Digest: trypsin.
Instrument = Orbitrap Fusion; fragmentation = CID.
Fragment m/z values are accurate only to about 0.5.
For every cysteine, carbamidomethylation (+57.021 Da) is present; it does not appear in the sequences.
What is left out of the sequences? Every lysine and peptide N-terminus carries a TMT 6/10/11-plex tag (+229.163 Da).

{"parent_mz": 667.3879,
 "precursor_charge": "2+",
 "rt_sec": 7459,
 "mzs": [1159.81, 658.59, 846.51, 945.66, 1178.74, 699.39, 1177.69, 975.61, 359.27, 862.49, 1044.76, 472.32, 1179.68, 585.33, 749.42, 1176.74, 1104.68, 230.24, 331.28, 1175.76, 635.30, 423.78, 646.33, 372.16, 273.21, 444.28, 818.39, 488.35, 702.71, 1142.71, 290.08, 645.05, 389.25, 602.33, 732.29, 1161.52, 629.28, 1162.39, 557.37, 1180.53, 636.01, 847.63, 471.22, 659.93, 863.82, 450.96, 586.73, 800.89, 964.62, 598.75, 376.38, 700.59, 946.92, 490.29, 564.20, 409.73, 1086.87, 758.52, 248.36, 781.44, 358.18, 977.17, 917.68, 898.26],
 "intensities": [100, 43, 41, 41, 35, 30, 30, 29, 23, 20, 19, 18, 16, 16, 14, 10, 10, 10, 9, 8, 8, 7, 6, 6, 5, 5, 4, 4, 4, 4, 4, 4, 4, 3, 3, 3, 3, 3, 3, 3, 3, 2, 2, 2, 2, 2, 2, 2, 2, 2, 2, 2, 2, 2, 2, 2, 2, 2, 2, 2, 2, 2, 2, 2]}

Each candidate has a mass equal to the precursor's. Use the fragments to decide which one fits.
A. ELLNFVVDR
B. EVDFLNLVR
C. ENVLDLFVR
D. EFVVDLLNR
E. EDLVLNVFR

Final answer: A, ELLNFVVDR.

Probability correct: 99%
Fragment ions: 1159.81 b(8) | 658.59 precursor-H2O++ | 846.51 b(5) | 945.66 b(6) | 699.39 b(4) | 975.61 y(8) | 359.27 b(1) | 862.49 y(7) | 1044.76 b(7) | 472.32 b(2) | 585.33 b(3) | 749.42 y(6) | 331.28 a(1) | 635.30 y(5) | 372.16 y(3)-NH3 | 273.21 y(2)-NH3 | 444.28 a(2) | 1142.71 b(8)-NH3 | 290.08 y(2) | 389.25 y(3) | 732.29 y(6)-NH3 | 557.37 a(3) | 847.63 b(5) iso1 | 471.22 y(4)-NH3 | 700.59 b(4) iso1